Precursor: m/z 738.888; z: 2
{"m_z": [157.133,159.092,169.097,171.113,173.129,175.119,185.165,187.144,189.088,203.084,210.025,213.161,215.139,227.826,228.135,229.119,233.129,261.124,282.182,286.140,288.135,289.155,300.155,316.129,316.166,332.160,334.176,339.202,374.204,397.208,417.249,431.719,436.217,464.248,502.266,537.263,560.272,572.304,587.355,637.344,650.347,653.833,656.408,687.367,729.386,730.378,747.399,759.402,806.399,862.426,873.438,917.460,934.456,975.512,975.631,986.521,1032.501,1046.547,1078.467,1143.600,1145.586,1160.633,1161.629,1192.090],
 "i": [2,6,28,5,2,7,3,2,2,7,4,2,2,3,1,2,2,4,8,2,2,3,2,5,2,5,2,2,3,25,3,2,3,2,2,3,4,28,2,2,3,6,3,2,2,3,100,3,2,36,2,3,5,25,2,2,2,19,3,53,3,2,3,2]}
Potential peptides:
1) GLYPAIDPLTSSSR [99%]
Mods: none
Calculated monoisotopic mass: 1475.7620 Da
Explained intensity: 81%
Cleavages seen: 10 of 13
Order taken from the database: G1-L2
Fragment annotation:
m/z 169.097: internal PA
m/z 171.113: b2
m/z 175.119: y1
m/z 187.144: internal LT-CO
m/z 189.088: internal TS
m/z 215.139: internal LT
m/z 229.119: internal ID
m/z 233.129: internal YP-CO
m/z 261.124: internal YP
m/z 282.182: internal PAI
m/z 300.155: internal AID
m/z 316.166: b3-H2O
m/z 332.160: y3-NH3
m/z 334.176: b3
m/z 374.204: y7++
m/z 397.208: internal PAID
m/z 431.719: y8++
m/z 436.217: y4
m/z 502.266: b5
m/z 537.263: y5
m/z 572.304: y11++
m/z 650.347: y6
m/z 653.833: y12++
m/z 729.386: y7-H2O
m/z 730.378: b7
m/z 747.399: y7
m/z 862.426: y8
m/z 975.512: y9
m/z 1046.547: y10
m/z 1143.600: y11

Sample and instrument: Bacterial colonies isolated from retail chicken meat, screened with a chromogenic hippuricase assay for Campylobacter jejuni, were analysed by shotgun proteomics to verify species identity. Isolates with both positive and negative enzymatic results were included. Conditions of this sample: material: bacterial colonies isolated from retail chicken meat; medium: selective agar, microaerobic, 37 °C; extract: whole-cell lysate, in-gel trypsin digest. Proteolysis: trypsin. Instrument of acquisition: Orbitrap Exploris 240.